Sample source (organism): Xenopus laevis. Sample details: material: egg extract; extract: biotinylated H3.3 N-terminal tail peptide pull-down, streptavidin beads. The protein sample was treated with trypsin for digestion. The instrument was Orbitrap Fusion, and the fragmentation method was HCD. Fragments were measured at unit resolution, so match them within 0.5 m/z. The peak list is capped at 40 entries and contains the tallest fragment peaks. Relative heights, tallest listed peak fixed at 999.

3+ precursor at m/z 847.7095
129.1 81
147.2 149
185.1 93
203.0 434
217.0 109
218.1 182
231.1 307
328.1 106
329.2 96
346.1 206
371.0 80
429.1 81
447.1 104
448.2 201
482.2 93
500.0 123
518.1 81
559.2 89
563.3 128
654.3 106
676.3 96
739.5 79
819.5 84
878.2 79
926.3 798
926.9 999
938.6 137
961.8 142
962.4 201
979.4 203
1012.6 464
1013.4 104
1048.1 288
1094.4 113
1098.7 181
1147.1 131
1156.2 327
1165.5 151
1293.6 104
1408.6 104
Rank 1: TEDTATAPSTSADKADGMDIDTEAK, high
Molecular formula: C101H165N27O47S | Theoretical neutral mass: 2540.1072 Da | Share of listed intensity explained: 71% | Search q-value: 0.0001 | Order taken from the database: T1-E2, S9-A12, G17-D19, T22-E23
Peak labels: y1-18 129.1, y1 147.2, a2 203.0, y2 218.1, b2 231.1, b3-18 328.1, b3 346.1, b4-18 429.1, b4 447.1, y4 448.2, b5 518.1, y5 563.3, y6 676.3, y17(2+) 878.2, y18(2+) 926.9, y19(2+) 961.8, y9 979.4, y20(2+) 1012.6, y21(2+) 1048.1, y10 1094.4, y22(2+) 1098.7, y23-18(2+) 1147.1, y23(2+) 1156.2, y11 1165.5, y12 1293.6, y13 1408.6